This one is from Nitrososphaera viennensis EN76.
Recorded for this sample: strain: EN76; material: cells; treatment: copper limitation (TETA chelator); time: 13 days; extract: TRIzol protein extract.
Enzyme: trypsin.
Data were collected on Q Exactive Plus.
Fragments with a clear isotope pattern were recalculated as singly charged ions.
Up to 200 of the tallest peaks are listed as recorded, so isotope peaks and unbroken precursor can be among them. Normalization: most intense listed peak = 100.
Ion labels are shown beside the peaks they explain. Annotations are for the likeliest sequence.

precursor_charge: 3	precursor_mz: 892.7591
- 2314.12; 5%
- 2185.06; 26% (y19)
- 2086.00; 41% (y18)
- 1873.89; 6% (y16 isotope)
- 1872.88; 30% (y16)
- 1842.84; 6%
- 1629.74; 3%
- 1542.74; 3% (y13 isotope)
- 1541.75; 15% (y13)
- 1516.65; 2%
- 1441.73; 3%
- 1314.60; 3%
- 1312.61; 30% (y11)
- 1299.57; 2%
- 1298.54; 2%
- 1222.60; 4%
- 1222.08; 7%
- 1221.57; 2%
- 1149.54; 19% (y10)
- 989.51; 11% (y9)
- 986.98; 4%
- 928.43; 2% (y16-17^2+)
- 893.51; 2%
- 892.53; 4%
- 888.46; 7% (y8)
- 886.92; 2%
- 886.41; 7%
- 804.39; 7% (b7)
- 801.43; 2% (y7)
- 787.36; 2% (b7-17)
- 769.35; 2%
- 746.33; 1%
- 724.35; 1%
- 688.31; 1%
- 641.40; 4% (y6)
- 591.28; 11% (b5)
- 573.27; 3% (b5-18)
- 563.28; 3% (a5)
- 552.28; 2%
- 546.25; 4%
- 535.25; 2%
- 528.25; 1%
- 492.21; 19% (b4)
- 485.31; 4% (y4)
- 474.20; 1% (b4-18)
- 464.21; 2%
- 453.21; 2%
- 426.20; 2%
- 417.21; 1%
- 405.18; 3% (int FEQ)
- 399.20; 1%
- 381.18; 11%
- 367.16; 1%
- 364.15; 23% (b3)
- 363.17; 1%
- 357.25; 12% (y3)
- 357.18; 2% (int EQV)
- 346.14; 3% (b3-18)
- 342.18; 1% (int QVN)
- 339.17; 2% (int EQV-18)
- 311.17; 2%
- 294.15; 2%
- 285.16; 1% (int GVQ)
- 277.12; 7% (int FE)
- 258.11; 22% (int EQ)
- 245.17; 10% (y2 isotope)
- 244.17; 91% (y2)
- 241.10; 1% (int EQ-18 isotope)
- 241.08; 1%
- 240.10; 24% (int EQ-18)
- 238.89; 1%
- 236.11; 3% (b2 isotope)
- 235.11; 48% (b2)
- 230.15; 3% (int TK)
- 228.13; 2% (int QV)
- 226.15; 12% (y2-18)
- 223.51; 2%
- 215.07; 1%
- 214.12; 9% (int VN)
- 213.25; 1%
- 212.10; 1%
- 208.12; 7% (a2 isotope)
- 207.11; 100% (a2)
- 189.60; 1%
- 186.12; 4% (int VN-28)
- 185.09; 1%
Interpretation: SFEQVNVTTETKYC[Carbamidomethyl]TSC[Carbamidomethyl]GVQIPK (99%)
PTMs: carbamidomethylation on C14 and carbamidomethylation on C17
Molecular formula: C114H182N30O40S2
Monoisotopic mass: 2675.2571 Da
Error: -0.6 ppm
Backbone bonds with an ion: 15 of 22
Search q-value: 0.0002
Organism: Nitrososphaera viennensis
Observed mass: 2675.255 Da
Residues the ladder does not order: S1-F2, N6-V7, T8-E10, T11-K12, G18-V19, P22-K23